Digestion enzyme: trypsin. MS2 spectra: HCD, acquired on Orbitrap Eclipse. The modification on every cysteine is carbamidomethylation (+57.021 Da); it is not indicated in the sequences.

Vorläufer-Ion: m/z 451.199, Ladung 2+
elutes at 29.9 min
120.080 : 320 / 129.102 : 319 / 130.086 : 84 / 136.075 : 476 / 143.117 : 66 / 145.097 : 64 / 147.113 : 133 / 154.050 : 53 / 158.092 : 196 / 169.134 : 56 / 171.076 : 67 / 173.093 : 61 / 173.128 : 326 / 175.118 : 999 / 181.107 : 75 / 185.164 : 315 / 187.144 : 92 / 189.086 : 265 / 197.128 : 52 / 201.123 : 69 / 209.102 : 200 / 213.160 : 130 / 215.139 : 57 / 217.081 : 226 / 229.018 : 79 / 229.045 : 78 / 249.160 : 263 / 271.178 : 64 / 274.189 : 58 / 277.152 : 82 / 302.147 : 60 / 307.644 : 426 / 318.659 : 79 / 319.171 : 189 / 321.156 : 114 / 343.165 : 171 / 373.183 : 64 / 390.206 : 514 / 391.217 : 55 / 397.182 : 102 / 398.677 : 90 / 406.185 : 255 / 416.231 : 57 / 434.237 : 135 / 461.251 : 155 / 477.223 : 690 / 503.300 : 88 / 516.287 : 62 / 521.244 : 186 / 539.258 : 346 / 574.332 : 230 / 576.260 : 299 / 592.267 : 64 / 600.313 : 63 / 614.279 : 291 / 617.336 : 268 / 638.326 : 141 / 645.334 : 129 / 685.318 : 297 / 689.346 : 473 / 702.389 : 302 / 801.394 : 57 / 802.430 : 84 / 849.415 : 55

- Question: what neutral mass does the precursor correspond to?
  (m/z − 1.00728) × 2 = 900.383 Da.

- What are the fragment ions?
  158.092 [y1-NH3], 175.118 [y1], 189.086 [a2], 217.081 [b2], 307.644 [y5(2+)], 343.165 [y6(2+)], 398.677 [y7-H2O(2+)], 406.185 [y3], 477.223 [y4], 614.279 [y5], 685.318 [y6]

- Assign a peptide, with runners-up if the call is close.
  SEAHAACR, 99%

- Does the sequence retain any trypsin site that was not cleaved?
  Missed sites: 0.

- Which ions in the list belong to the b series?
  b2.

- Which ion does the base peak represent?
  m/z 175.118 represents y1, namely the last residue (R), charge 1+.

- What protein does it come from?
  Hyaluronan and proteoglycan link protein 2 (HAPLN2, Q9GZV7), residues 259 to 266.